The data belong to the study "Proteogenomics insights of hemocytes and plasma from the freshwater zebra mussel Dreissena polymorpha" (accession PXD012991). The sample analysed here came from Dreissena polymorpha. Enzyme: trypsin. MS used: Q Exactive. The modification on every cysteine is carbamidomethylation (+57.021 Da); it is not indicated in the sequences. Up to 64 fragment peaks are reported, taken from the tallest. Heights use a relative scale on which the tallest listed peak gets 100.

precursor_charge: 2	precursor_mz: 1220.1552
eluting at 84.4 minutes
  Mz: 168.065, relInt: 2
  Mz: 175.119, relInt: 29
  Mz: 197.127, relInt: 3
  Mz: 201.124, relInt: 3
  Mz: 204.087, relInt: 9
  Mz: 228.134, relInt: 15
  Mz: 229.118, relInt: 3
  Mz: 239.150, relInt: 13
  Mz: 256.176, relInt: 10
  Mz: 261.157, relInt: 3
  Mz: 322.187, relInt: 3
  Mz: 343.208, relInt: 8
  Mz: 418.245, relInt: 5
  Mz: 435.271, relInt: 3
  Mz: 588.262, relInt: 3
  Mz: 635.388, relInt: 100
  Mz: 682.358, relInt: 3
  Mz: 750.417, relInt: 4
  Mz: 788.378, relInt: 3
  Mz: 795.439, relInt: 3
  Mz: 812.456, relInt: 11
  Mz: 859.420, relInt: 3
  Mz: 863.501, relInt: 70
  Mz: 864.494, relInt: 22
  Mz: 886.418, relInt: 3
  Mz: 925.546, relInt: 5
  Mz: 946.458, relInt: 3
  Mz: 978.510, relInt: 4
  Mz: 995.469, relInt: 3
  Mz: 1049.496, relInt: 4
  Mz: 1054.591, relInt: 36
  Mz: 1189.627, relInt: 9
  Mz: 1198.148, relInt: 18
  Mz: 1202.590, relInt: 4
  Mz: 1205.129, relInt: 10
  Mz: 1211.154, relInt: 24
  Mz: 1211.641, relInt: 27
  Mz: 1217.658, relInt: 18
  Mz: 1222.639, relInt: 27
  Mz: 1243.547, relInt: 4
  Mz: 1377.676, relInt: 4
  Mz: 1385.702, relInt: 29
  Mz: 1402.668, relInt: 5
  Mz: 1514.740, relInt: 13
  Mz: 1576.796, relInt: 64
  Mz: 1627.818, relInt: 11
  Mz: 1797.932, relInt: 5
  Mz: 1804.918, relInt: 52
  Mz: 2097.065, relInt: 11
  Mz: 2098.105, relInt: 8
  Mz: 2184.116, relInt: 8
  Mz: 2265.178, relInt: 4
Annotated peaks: 175.119 is y1; 322.187 is y2; 435.271 is y3; 635.388 is y5; 750.417 is y6; 863.501 is y7; 978.510 is y8; 1222.639 is y10; 1385.702 is y11; 1514.740 is y12; 1627.818 is y13; 1797.932 is y15; 2097.065 is y18; 2184.116 is y19; 256.176 is b2; 343.208 is b3; 812.456 is b8; 925.546 is b9; 1054.591 is b10; 1217.658 is b11; 1576.796 is b14; 1804.918 is b16; 946.458 is b17(2+); 2265.178 is b20; 418.245 is y3-17; 239.150 is b2-17; 682.358 is b7-17; 795.439 is b8-17; 1211.154 is p-18(2+); 1211.641 is p-17(2+); 201.124 is internal SI; 229.118 is internal DL; 261.157 is internal IF; 588.262 is internal PFDLD
Suggested sequence: VRSPTTGIIEYPFDLDSIIFR - near certain
Error: +4.6 ppm
Cleavages seen: 15 of 20
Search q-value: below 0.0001
From protein: Guanine nucleotide-binding protein subunit alpha (DPMN_029483, A0A9D4LWJ1)
Taxon: Dreissena polymorpha